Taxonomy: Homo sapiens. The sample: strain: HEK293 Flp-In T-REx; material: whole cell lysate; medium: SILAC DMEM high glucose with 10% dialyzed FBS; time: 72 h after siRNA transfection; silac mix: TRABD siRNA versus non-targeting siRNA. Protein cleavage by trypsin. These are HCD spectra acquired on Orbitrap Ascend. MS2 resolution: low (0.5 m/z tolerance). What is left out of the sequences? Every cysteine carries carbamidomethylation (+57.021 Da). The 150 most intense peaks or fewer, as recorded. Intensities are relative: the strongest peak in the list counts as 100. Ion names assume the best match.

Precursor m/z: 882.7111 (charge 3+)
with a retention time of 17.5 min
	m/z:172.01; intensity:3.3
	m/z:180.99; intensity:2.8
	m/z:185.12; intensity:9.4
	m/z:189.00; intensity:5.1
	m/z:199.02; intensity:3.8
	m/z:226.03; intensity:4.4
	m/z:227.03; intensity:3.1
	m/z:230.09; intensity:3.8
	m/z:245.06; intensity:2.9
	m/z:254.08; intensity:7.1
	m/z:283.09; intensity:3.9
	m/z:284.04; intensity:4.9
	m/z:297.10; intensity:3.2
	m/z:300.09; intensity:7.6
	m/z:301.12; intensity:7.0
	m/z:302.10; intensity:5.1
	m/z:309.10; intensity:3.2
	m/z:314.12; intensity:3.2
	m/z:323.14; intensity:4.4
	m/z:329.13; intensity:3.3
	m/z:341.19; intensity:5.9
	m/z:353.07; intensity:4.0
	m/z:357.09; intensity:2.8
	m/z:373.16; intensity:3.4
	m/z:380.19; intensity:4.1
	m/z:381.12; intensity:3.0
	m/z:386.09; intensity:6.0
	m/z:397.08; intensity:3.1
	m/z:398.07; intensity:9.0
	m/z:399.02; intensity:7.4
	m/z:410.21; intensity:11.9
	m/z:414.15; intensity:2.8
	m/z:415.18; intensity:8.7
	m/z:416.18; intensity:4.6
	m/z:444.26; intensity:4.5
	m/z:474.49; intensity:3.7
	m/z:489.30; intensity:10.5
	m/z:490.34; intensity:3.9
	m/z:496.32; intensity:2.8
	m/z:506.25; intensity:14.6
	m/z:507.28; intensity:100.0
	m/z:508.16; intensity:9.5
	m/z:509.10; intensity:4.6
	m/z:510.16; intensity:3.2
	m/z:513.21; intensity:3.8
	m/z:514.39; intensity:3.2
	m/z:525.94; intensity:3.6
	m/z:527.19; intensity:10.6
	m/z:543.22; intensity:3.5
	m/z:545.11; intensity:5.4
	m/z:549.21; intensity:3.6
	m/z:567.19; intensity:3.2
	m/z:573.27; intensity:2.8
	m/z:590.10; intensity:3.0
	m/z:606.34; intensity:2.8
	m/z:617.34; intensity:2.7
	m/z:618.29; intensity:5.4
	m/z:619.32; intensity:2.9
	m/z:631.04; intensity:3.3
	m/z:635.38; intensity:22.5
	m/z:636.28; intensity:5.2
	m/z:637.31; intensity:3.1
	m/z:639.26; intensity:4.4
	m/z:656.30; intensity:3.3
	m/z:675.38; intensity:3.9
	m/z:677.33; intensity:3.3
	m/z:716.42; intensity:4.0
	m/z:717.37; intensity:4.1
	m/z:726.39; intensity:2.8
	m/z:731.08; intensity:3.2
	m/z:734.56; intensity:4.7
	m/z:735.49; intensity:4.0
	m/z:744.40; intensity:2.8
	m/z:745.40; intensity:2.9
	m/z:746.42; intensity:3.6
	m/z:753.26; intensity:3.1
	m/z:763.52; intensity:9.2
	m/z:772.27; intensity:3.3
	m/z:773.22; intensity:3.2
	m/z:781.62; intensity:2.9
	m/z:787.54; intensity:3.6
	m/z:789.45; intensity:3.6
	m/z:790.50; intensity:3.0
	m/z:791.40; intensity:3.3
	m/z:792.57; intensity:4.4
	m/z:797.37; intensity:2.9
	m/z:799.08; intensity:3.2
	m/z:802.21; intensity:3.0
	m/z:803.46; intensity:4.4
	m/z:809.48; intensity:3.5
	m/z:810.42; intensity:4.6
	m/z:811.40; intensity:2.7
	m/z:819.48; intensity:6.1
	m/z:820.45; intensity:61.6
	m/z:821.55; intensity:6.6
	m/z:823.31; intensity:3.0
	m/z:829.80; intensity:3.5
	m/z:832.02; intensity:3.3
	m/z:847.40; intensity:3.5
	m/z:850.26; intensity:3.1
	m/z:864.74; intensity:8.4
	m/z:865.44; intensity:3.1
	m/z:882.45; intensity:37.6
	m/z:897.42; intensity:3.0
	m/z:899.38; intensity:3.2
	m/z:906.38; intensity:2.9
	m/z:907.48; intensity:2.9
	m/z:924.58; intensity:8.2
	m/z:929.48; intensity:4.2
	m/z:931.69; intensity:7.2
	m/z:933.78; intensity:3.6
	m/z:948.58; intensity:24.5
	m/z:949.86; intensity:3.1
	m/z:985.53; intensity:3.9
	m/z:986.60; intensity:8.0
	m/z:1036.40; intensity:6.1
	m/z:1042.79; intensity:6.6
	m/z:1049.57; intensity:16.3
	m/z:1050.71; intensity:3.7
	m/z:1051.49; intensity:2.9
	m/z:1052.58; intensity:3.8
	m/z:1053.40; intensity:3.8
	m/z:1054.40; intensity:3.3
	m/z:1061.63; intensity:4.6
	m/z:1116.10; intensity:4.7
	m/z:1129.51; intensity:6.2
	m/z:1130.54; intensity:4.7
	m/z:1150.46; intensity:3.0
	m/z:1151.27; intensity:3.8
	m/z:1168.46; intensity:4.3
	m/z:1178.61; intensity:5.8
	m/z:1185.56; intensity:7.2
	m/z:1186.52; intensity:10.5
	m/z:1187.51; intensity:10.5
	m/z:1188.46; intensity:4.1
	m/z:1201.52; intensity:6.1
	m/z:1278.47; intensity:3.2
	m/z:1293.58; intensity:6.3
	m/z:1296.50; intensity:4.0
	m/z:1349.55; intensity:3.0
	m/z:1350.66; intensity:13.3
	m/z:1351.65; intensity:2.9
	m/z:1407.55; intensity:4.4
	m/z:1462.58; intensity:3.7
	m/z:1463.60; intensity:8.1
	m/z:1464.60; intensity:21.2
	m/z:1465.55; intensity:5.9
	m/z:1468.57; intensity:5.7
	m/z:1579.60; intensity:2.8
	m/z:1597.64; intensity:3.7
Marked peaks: 507.28 is y4; 820.45 is y7; 948.58 is y8; 635.38 is y5; 1049.57 is y9; 1350.66 is y12; 410.21 is y3; 527.19 is b5-H2O; 489.30 is y4-H2O; 508.16 is y4 13C; 185.12 is y1; 763.52 is y6; 398.07 is b4-H2O; 821.55 is y7 13C; 1293.58 is y11; 1201.52 is y21++; 1036.40 is b9-H2O; 1178.61 is y10; 1468.57 is b13; 636.28 is y5 13C; 1168.46 is b10; 929.48 is y16++; 1296.50 is b11; 1050.71 is y9 13C; 1597.64 is b14; 772.27 is b7-NH3; 1150.46 is b10-H2O; 245.06 is b2; 1351.65 is y12 13C
Candidate: EDGNEEDK(+8.01)ENQGDETQGQQPPQR(+10.01), 0.99
Modifications: a heavy SILAC label on K8 and a heavy SILAC label on R23
Monoisotopic mass: 2645.1192 Da
Precursor mass error: -2.9 ppm
Explained intensity: 40%
Observed mass: 2645.111 Da
Order not fixed by the main ion series: E1-D2, G3-D7, K8-N10, P21-Q22